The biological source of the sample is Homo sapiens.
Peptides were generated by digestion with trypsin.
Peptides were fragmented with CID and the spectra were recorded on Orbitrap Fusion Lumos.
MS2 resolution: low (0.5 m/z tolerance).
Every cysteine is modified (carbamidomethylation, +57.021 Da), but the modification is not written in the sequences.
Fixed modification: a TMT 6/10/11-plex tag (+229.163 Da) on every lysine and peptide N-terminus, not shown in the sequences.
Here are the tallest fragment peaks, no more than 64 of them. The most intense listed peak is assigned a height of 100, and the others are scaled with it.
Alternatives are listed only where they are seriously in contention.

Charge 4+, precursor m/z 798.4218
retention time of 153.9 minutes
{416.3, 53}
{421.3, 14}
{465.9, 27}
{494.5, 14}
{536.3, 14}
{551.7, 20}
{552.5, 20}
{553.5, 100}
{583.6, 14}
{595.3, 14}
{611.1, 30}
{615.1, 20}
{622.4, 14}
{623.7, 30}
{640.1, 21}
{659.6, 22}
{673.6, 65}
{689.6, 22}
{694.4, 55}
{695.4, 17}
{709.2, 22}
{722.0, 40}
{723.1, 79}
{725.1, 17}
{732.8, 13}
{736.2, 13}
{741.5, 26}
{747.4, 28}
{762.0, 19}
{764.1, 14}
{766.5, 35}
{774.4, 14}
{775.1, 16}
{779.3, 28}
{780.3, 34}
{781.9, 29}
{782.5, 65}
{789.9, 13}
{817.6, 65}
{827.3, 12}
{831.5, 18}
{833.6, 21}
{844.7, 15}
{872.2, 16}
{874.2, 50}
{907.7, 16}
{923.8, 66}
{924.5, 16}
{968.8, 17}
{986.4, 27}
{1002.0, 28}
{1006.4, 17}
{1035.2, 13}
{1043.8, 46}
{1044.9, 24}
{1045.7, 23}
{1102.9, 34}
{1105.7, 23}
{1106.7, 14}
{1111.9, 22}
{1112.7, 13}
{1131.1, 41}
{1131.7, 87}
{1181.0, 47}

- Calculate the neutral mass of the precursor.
  3189.658 Da [(m/z − 1.00728) × 4].

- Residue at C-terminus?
  Arginine, R.

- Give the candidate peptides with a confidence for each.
  MYVAHVGDSGVVLGIQDDPKDDFVR
Confidence: 99%

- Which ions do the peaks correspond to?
  b(5)++ 416.3, b(7)++ 494.5, y(7)++ 553.5, b(3) 623.7, b(11)++ 673.6, b(4) 694.4, b(4) isotope 695.4, b(12)++ 723.1, y(10)++ 732.8, y(12)++ 817.6, b(5) 831.5, y(13)++ 874.2, y(14)++ 923.8, b(17)++ 986.4, y(16)++ 1002.0, b(18)++ 1043.8, b(8) or y(18)++ 1102.9, y(7) 1105.7, y(7) isotope 1106.7, y(19)++ 1131.1, y(20)++ 1181.0